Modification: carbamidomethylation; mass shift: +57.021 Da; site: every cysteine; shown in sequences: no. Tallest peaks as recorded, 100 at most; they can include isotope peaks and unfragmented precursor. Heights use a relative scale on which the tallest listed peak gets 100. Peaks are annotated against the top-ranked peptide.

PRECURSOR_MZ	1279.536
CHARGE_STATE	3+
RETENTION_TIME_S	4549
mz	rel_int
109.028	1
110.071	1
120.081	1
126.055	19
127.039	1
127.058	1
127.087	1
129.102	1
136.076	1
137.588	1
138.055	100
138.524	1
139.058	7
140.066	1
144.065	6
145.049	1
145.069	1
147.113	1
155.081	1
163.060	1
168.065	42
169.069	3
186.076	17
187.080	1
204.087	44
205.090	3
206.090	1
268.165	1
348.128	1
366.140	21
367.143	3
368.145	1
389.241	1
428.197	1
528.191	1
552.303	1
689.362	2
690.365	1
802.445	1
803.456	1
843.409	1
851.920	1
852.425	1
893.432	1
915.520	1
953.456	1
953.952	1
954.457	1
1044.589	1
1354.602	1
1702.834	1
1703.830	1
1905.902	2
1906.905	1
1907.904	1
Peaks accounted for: none
First choice: unassigned

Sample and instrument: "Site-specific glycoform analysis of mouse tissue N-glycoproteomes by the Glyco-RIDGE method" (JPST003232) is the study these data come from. Species: Mus musculus. The study maps site-specific N-glycoforms across six mouse tissues (kidney, liver, pancreas, spleen, stomach, testis) to compare glycan heterogeneity between tissues. It uses an MS1-based glycopeptide detection method (Glyco-RIDGE). Glycopeptides were desialylated and some were fractionated on reversed-phase (ODS) before LC-MS. Sample conditions: material: spleen. Digestion of the proteins employed trypsin. Source instrument: LTQ Orbitrap Velos.